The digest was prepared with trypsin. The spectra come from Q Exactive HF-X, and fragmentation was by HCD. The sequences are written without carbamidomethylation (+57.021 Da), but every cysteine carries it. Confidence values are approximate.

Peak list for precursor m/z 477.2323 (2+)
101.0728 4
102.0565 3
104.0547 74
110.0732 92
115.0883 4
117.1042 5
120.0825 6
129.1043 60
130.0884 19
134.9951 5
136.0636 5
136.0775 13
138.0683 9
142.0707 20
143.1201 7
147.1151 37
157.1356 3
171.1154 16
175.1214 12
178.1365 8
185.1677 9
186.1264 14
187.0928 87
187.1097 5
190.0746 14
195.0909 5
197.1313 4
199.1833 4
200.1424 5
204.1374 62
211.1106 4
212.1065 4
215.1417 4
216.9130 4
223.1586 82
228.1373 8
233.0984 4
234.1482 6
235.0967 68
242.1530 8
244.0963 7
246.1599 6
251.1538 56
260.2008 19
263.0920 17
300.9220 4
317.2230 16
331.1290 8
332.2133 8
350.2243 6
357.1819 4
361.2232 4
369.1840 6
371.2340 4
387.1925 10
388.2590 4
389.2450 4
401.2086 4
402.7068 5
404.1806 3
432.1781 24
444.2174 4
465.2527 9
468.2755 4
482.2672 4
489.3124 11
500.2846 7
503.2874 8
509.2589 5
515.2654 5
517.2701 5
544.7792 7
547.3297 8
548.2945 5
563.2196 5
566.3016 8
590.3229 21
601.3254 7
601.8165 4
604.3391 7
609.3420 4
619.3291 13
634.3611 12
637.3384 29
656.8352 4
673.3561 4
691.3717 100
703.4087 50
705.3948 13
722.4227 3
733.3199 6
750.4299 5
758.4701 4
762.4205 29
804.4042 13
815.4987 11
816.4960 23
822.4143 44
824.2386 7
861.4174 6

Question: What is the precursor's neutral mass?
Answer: It comes to 952.450 Da, via (m/z − 1.00728) × 2.

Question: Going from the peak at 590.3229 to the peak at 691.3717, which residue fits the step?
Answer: The gap amounts to 101.0488; the matching residue is threonine (T) at residue mass 101.0477.

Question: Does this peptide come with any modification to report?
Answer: No, nothing to report.

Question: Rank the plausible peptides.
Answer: MMTSNEIK
Estimated confidence: almost certain, 99%

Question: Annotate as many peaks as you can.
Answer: 691.3717 y6, 104.0547 Imm-M, 235.0967 a2, 129.1043 y1-18, 822.4143 y7, 147.1151 y1, 432.1781 int(TSNE), 590.3229 y5, 130.0884 y1-17, 260.2008 y2, 263.0920 b2, 804.4042 y7-18, 331.1290 int(SNE), 503.2874 y4, 402.7068 y7-18^2, 673.3561 y6-18, 357.1819 int(NEI), 371.2340 y3-18, 444.2174 int(SNEI), 389.2450 y3, 102.0565 Imm-E
Probable co-eluting peptide: HIVDTAIGK (2+), giving 204.1374 y2, 251.1538 b2, 317.2230 y3, 350.2243 b3, 388.2590 y4, 465.2527 b4, 489.3124 y5, 566.3016 b5, 604.3391 y6, 637.3384 b6, 703.4087 y7, 750.4299 b7, 816.4960 y8